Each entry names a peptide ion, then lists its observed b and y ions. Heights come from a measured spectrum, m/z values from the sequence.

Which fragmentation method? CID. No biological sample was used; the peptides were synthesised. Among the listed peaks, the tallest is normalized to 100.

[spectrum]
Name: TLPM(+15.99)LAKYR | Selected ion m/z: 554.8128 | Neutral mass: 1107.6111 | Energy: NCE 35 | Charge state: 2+
1) 1007.5707=1 [y8]
2) 934.5067=1 [b8]
3) 894.4866=13 [y7]
4) 797.4338=1 [y6]
5) 771.4433=1 [b7]
6) 650.3984=2 [y5]
7) 643.3484=1 [b6]
8) 572.3112=1 [b5]
9) 537.3143=5 [y4]
10) 504.2890=1 [y8^2]
11) 466.2773=2 [y3]
12) 459.2272=1 [b4]
13) 447.7469=100 [y7^2]
14) 399.2206=1 [y6^2]
15) 386.2253=1 [b7^2]
16) 338.1823=1 [y2]
17) 325.7029=1 [y5^2]
18) 312.1918=1 [b3]
19) 269.1608=1 [y4^2]
20) 215.1390=2 [b2]
21) 175.1190=1 [y1]

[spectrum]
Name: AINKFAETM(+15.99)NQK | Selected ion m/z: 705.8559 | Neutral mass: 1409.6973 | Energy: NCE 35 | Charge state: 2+
1) 1264.5990=5 [b11]
2) 1226.5834=6 [y10]
3) 1136.5405=4 [b10]
4) 1112.5405=9 [y9]
5) 1022.4976=4 [b9]
6) 984.4455=100 [y8]
7) 875.4622=6 [b8]
8) 837.3771=76 [y7]
9) 774.4145=29 [b7]
10) 766.3400=31 [y6]
11) 670.3373=4 [y11^2]
12) 645.3719=20 [b6]
13) 637.2974=36 [y5]
14) 632.8032=3 [b11^2]
15) 613.7953=51 [y10^2]
16) 574.3348=32 [b5]
17) 568.7739=1 [b10^2]
18) 556.7739=27 [y9^2]
19) 536.2497=8 [y4]
20) 511.7524=1 [b9^2]
21) 438.2347=1 [b8^2]
22) 427.2664=15 [b4]
23) 419.1922=1 [y7^2]
24) 389.2143=6 [y3]
25) 383.6736=1 [y6^2]
26) 323.1896=1 [b6^2]
27) 299.1714=7 [b3]
28) 275.1714=1 [y2]

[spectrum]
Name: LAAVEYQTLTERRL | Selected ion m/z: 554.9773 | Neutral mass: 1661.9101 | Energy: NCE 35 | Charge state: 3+
1) 1090.5779=1 [b10]
2) 989.5302=1 [b9]
3) 888.5261=1 [y7]
4) 876.4462=1 [b8]
5) 787.4785=1 [y6]
6) 775.4203=10 [y13^2]
7) 775.3985=10 [b7]
8) 739.9017=100 [y12^2]
9) 704.3832=19 [y11^2]
10) 688.3644=1 [b12^2]
11) 674.3944=1 [y5]
12) 654.8489=25 [y10^2]
13) 647.3399=1 [b6]
14) 590.3276=7 [y9^2]
15) 573.3467=1 [y4]
16) 508.7960=3 [y8^2]
17) 484.2766=3 [b5]
18) 444.7667=1 [y7^2]
19) 444.3041=1 [y3]
20) 394.2429=1 [y6^2]
21) 355.2340=2 [b4]
22) 337.7008=1 [y5^2]
23) 288.2030=1 [y2]
24) 287.1770=1 [y4^2]
25) 256.1656=3 [b3]
26) 222.6557=1 [y3^2]
27) 185.1284=5 [b2]

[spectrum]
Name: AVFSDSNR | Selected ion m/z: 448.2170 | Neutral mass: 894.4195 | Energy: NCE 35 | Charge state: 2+
1) 824.3897=1 [y7]
2) 725.3213=100 [y6]
3) 721.3151=1 [b7]
4) 607.2722=1 [b6]
5) 578.2529=27 [y5]
6) 520.2402=4 [b5]
7) 491.2209=11 [y4]
8) 412.6985=2 [y7^2]
9) 405.2133=6 [b4]
10) 376.1939=7 [y3]
11) 363.1643=48 [y6^2]
12) 318.1812=12 [b3]
13) 289.1619=1 [y2]
14) 246.1141=1 [y4^2]
15) 175.1190=1 [y1]
16) 171.1128=24 [b2]

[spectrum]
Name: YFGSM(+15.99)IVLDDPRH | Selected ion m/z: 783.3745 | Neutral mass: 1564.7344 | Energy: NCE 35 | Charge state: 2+
1) 1410.6722=6 [b12]
2) 1402.6783=1 [y12]
3) 1255.6100=6 [y11]
4) 1254.5710=1 [b11]
5) 1198.5885=1 [y10]
6) 1157.5183=51 [b10]
7) 1111.5564=5 [y9]
8) 1042.4915=20 [b9]
9) 964.5211=10 [y8]
10) 927.4645=10 [b8]
11) 851.4370=24 [y7]
12) 814.3804=13 [b7]
13) 752.3686=39 [y6]
14) 715.3120=10 [b6]
15) 705.8397=2 [b12^2]
16) 701.8428=3 [y12^2]
17) 639.2845=13 [y5]
18) 628.3086=22 [y11^2]
19) 602.2279=3 [b5]
20) 599.7979=3 [y10^2]
21) 556.2819=1 [y9^2]
22) 524.2576=12 [y4]
23) 482.7642=1 [y8^2]
24) 455.1925=1 [b4]
25) 426.2221=1 [y7^2]
26) 409.2306=100 [y3]
27) 368.1605=1 [b3]
28) 312.1779=1 [y2]
29) 311.1390=2 [b2]

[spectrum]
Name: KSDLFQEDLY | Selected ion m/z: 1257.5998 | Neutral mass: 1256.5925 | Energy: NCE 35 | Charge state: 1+
1) 1129.5048=1 [y9]
2) 1076.5259=100 [b9]
3) 1042.4728=1 [y8]
4) 963.4418=70 [b8]
5) 927.4458=5 [y7]
6) 848.4149=22 [b7]
7) 814.3618=2 [y6]
8) 719.3723=11 [b6]
9) 667.2933=2 [y5]
10) 591.3137=12 [b5]
11) 539.2347=1 [y4]
12) 444.2453=2 [b4]
13) 410.1922=1 [y3]

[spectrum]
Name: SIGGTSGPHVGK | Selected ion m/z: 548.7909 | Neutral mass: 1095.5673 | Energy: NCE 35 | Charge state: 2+
1) 1009.5425=1 [y11]
2) 950.4690=4 [b11]
3) 896.4584=86 [y10]
4) 893.4476=38 [b10]
5) 839.4370=9 [y9]
6) 794.3792=10 [b9]
7) 782.4155=10 [y8]
8) 681.3679=28 [y7]
9) 594.3358=19 [y6]
10) 560.2675=1 [b7]
11) 537.3143=11 [y5]
12) 505.2749=6 [y11^2]
13) 503.2460=1 [b6]
14) 475.7382=1 [b11^2]
15) 448.7329=100 [y10^2]
16) 440.2616=30 [y4]
17) 420.2221=5 [y9^2]
18) 416.2140=3 [b5]
19) 391.7114=2 [y8^2]
20) 341.1876=1 [y7^2]
21) 315.1663=1 [b4]
22) 303.2027=11 [y3]
23) 258.1448=3 [b3]
24) 204.1343=17 [y2]
25) 201.1234=11 [b2]

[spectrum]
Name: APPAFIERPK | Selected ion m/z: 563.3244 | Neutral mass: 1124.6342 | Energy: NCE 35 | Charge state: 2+
1) 1054.6044=1 [y9]
2) 979.5359=1 [b9]
3) 957.5516=93 [y8]
4) 882.4832=13 [b8]
5) 860.4988=10 [y7]
6) 789.4617=23 [y6]
7) 726.3821=11 [b7]
8) 642.3933=21 [y5]
9) 597.3395=8 [b6]
10) 529.3093=16 [y4]
11) 527.8058=100 [y9^2]
12) 490.2716=1 [b9^2]
13) 484.2554=12 [b5]
14) 479.2794=52 [y8^2]
15) 441.7452=2 [b8^2]
16) 400.2667=14 [y3]
17) 395.2345=2 [y6^2]
18) 337.1870=8 [b4]
19) 266.1499=5 [b3]
20) 244.1656=5 [y2]
21) 169.0972=7 [b2]

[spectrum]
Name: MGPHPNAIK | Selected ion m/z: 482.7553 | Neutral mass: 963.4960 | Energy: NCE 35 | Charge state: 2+
1) 833.4628=16 [y8]
2) 818.3978=67 [b8]
3) 776.4413=10 [y7]
4) 705.3137=24 [b7]
5) 679.3886=16 [y6]
6) 634.2766=3 [b6]
7) 542.3297=100 [y5]
8) 520.2336=1 [b5]
9) 445.2769=4 [y4]
10) 423.1809=29 [b4]
11) 417.2350=57 [y8^2]
12) 409.7025=2 [b8^2]
13) 388.7243=92 [y7^2]
14) 353.1605=2 [b7^2]
15) 340.1979=12 [y6^2]
16) 331.2340=4 [y3]
17) 317.6419=1 [b6^2]
18) 286.1220=4 [b3]
19) 260.6205=4 [b5^2]
20) 260.1969=4 [y2]
21) 212.0941=1 [b4^2]
22) 189.0692=2 [b2]
23) 147.1128=8 [y1]